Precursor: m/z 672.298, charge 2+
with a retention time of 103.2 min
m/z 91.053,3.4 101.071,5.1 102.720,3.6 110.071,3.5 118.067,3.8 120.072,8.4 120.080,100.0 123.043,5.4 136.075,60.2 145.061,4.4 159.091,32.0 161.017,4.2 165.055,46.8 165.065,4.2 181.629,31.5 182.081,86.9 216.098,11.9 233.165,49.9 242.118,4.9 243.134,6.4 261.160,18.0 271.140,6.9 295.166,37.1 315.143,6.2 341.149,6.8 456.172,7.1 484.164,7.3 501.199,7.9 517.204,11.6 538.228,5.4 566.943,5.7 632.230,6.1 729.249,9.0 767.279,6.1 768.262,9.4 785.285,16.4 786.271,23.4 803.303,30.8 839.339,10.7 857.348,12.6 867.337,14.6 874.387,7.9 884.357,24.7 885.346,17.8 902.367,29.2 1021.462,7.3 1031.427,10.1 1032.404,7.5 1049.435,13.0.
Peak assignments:
120.080 immonium F
182.081 y1
136.075 immonium Y
233.165 int(FI-CO)
295.166 y2
159.091 immonium W
803.303 b8
902.367 b9
884.357 b9-H2O
786.271 b8-NH3
261.160 int(FI)
885.346 b9-NH3
785.285 b8-H2O
1049.435 b10
216.098 b3
517.204 b5
1031.427 b10-H2O
729.249 b7-NH3
1032.404 b10-NH3
271.140 int(NGV)
315.143 int(GAW)
632.230 b6
145.061 b2
Sequence: SGAWDDNGVFIY
P(correct): 99%
Other candidates: none
Calculated mass: 1342.5830 Da
Matched intensity: 72%
Termini: one end was not made by the enzyme

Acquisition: The sample comes from Arabidopsis thaliana. Conditions of this sample: genotype: DCS1 overexpression (YFP tag); treatment: immunoprecipitation bait DCS1 (YFP tag). Digested with trypsin. Instrument = Orbitrap Fusion; fragmentation = HCD.